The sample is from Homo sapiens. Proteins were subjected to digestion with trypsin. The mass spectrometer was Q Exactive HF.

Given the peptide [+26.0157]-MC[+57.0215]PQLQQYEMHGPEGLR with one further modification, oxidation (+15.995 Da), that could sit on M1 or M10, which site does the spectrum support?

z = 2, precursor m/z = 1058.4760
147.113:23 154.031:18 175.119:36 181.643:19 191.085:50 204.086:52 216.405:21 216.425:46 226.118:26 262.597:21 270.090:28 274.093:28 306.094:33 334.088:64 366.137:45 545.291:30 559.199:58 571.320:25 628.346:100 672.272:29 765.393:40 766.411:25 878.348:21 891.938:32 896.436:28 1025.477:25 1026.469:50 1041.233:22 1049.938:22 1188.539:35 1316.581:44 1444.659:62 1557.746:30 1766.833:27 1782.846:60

Localization to M1 is in line with b2 at 334.088, y12 at 1444.659 and y15 at 1782.846; localization to M10 is not. M1 is the modified position, so the peptide reads [+26.0157]-M[+15.9949]C[+57.0215]PQLQQYEMHGPEGLR.

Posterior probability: 90%
Marked peaks: 175.119 -> y1, 226.118 -> int(PQ), 270.090 -> b2-64, 306.094 -> a2, 334.088 -> b2, 559.199 -> b4, 571.320 -> y5, 628.346 -> y6, 672.272 -> b5, 765.393 -> y7, 891.938 -> y15^2, 896.436 -> y8, 1025.477 -> y9, 1026.469 -> precursor-64^2, 1188.539 -> y10, 1316.581 -> y11, 1444.659 -> y12, 1557.746 -> y13, 1782.846 -> y15